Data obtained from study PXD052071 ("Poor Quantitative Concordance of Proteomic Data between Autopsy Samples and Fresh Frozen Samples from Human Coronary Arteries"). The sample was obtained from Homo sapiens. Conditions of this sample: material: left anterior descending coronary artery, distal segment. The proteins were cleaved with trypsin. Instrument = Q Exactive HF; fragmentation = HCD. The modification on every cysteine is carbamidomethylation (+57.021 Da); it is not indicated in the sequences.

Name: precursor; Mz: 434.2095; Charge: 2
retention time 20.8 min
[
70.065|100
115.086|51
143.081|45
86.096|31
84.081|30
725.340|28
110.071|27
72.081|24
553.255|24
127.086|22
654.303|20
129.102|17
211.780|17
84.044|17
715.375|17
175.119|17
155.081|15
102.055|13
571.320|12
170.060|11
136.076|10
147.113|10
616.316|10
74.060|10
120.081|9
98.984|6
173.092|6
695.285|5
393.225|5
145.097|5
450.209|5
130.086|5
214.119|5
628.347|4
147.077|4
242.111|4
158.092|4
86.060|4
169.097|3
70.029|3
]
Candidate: AAATCFAR
Reliability: almost certain
Could also be: nothing close
Modified residues: only the fixed ones | Molecular formula: C36H58N12O11S | Share of listed intensity explained: 33% | Protein match: Phospholipase A2, membrane associated (PLA2G2A, P14555) | Residues: 113-120 | Protein's organism: Homo sapiens | Residues whose order the peaks leave open: F6-A7
Ion assignments: {"115.086": "a2", "143.081": "b2", "725.340": "y6", "553.255": "y4", "654.303": "y5", "175.119": "y1", "74.060": "imm T", "120.081": "imm F", "393.225": "y3", "214.119": "b3", "158.092": "y1-NH3"}